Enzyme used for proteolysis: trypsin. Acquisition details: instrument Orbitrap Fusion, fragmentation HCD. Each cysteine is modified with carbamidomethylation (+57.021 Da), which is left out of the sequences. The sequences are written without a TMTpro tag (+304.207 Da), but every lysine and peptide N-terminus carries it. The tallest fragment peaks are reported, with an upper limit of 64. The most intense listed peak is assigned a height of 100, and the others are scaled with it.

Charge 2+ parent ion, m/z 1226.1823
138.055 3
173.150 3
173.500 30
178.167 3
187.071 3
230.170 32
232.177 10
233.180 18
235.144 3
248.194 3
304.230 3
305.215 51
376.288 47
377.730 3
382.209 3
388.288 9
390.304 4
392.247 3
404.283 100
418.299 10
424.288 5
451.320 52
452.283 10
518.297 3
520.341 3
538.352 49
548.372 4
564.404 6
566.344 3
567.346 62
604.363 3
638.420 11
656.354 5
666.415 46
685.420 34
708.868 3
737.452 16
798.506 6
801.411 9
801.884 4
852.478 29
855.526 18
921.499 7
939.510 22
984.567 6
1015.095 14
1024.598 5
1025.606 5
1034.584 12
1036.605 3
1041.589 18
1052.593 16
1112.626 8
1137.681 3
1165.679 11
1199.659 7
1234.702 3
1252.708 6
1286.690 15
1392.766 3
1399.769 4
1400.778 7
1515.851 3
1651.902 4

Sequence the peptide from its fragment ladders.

A neutral mass of 2450.350 Da follows from the precursor at m/z 1226.1823 with charge 2+.

Beginning at water plus a proton (19.018), read the y ions from the C-terminus:
y1 451.320: +432.302 = K(+304.21)
y2 538.352: +87.032 = S
y3 685.420: +147.068 = F
y4 798.506: +113.086 = L/I
y5 855.526: +57.020 = G
y6 984.567: +129.041 = E
y7 1041.589: +57.022 = G
y8 1112.626: +71.037 = A
y9 1199.659: +87.033 = S
y10 1286.690: +87.031 = S
y11 1399.769: +113.079 = L/I
What remains between the final y ion and the whole peptide (MH+)? 1051.59 = residues not identified by this step

We read the b series from the N-terminus, starting from a proton (1.007):
b1 404.283: +403.276 = V with the terminal +304.21
b2 567.346: +163.063 = Y
b3 666.415: +99.069 = V
b4 737.452: +71.037 = A
b5 852.478: +115.026 = D
b6 939.510: +87.032 = S
b7 1052.593: +113.083 = L/I
b8 1165.679: +113.086 = L/I
b9 1252.708: +87.029 = S

The peptide comes out as VYVADSLISSAGEGLFSK, calculated mass 2450.355 Da. The ladders do not distinguish L from I.

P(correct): 99%
Matched peaks: y1 451.320 | y2 538.352 | y3 685.420 | y4 798.506 | y5 855.526 | y6 984.567 | y7 1041.589 | y8 1112.626 | y9 1199.659 | y10 1286.690 | y11 1399.769 | b1 404.283 | b2 567.346 | b3 666.415 | b4 737.452 | b5 852.478 | b6 939.510 | b7 1052.593 | b8 1165.679 | b9 1252.708 | y2-H2O 520.341 | b6-H2O 921.499 | b7-H2O 1034.584 | b9-H2O 1234.702 | b11-H2O 1392.766 | a1 376.288 | a3 638.420 | a7 1024.598 | a8 1137.681 | internal AD 187.071 | cleaved tag 305.215 | a7 iso1 1025.606 | y11 iso1 1400.778